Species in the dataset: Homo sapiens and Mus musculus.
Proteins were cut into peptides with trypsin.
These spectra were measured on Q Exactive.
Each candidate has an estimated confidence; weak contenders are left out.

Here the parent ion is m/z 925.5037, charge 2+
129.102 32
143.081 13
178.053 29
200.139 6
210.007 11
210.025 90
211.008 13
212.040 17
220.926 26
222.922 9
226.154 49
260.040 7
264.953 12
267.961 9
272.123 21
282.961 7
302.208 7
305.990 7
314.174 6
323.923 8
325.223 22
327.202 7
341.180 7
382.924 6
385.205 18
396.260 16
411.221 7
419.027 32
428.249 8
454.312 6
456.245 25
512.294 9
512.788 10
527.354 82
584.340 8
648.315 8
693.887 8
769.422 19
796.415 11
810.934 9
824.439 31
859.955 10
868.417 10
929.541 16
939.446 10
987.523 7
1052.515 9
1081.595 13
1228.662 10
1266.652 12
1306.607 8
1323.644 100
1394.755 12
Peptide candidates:
  AAELAKGQGPGEVDPKVAL (prob. 99%)
Theoretical neutral mass: 1848.9945 Da
Mass error: -0.9 ppm
Matched intensity: 52%
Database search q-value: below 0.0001
From protein: NADH dehydrogenase [ubiquinone] 1 beta subcomplex subunit 7 (NDUFB7, P17568)
Protein positions: 119-137
Precursor neutral mass: 1848.993 Da
Order not shown by the fragments: G7-Q8, P10-D14, P15-K16
Fragment ions:
b2+ 143.08
internal AK 200.14
internal PK 226.15
b3+ 272.12
y3+ 302.21
internal PKV 325.22
internal DPK 341.18
b4+ 385.21
internal PKVA 396.26
a5+ 428.25
b5+ 456.25
y10++ 512.79
y5+ 527.35
b6+ 584.34
b8+ 769.42
b17++ 824.44
b18++ 859.96
y11+ 1081.60
y13+ 1266.65
b14-NH3+ 1306.61
b14+ 1323.64
y14+ 1394.76